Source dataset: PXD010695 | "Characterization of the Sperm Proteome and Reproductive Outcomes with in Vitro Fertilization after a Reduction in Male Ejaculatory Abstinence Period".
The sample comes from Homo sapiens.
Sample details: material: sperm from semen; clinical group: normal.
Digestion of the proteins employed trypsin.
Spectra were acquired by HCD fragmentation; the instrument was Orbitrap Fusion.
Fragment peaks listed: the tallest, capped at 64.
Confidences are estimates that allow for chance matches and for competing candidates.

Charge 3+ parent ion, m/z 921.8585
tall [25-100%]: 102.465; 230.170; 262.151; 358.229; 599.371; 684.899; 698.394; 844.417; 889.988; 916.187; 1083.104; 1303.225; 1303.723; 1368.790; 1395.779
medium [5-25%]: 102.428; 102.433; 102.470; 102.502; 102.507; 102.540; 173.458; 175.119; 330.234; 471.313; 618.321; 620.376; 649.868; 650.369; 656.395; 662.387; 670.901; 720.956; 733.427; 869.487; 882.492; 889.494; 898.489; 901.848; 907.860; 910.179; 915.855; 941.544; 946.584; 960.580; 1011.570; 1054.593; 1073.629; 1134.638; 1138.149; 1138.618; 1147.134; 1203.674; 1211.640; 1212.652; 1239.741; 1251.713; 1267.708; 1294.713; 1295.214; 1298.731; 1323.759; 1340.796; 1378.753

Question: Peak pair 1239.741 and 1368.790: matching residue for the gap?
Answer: The gap amounts to 129.049; the matching residue is glutamate (E) at residue mass 129.043.

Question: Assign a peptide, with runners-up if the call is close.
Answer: (+229.16)-QLQGPEK(+229.16)EPPK(+229.16)PEQVESR [near certain, 99%]

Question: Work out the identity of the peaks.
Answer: 175.119 (y1) | 230.170 (tag ion) | 262.151 (y2) | 330.234 (a1) | 358.229 (b1) | 471.313 (b2) | 599.371 (b3) | 618.321 (y5) | 620.376 (b7++) | 649.868 (y9++) | 650.369 (y9++ M+1) | 656.395 (b4) | 684.899 (b8++) | 698.394 (y10++) | 733.427 (b9++) | 844.417 (y7) | 882.492 (b6) | 915.855 (precursor-H2O+++) | 916.187 (precursor-NH3+++) | 941.544 (y12++) | 960.580 (b11++) | 1054.593 (y14++) | 1073.629 (b13++) | 1083.104 (y15++) | 1138.618 (y16-NH3++) | 1147.134 (y16++) | 1203.674 (y17++) | 1239.741 (b7) | 1251.713 (b16++) | 1298.731 (y9) | 1340.796 (a8) | 1368.790 (b8) | 1378.753 (y10-NH3) | 1395.779 (y10)

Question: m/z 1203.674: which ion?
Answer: The ion at m/z 1203.674 is y17++, corresponding to the last 17 residues (LQGPEKEPPKPEQVESR), charge 2+.

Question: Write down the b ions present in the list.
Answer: b1, b2, b3, b4, b6, b7, b8, b9, b11, b13 and b16.

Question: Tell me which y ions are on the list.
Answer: y1, y2, y5, y7, y9, y10, y12, y14, y15, y16 and y17.

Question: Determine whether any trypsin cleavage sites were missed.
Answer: 1 skipped, after K7.